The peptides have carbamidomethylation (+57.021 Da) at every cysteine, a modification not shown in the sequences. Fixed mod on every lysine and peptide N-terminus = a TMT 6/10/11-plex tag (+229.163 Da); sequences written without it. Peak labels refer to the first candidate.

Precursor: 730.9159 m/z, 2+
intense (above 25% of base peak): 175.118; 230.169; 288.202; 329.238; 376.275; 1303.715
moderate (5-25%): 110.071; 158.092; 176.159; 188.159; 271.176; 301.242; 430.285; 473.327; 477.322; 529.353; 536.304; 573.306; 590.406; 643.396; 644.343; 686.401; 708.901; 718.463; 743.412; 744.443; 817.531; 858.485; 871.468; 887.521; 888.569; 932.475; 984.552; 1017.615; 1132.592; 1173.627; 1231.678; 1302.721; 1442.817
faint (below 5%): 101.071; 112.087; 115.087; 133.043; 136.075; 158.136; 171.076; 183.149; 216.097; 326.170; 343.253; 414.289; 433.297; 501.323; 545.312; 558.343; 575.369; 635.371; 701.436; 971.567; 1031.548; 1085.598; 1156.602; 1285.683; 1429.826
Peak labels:
  175.118 y_1 +R
  288.202 y_2 +L
  932.475 y_8
  1031.548 y_9 +V
  1132.592 y_10 +T
  329.238 b_1 +V
  430.285 b_2 +T
  529.353 b_3 +V
  643.396 b_4 +N
  744.443 b_5 +T
  858.485 b_6 +N
  971.567 b_7 +I
  1173.627 b_9 +SD
  158.092 y_1-NH3
  271.176 y_2-NH3
  1156.602 b_9-NH3
  301.242 a_1
  112.087 imm R-NH3
  230.169 whole tag
Ranking:
* VTVNTNISDLR | very high
Mods: only the fixed ones
Monoisotopic mass: 1459.8197 Da
Mass error: -1.7 ppm
Backbone bonds with an ion: 9 of 10
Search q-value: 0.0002
From protein: Coatomer subunit beta (NEMVEDRAFT_v1g124098, A7SMS0)
Precursor neutral mass: 1459.817 Da
Order not shown by the fragments: S8-D9

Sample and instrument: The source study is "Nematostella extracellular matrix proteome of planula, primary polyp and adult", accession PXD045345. The specimen is from Nematostella vectensis. Sample conditions: material: decellularized mesoglea (extracellular matrix). Digested with trypsin. Tandem mass spectra were obtained on Q Exactive.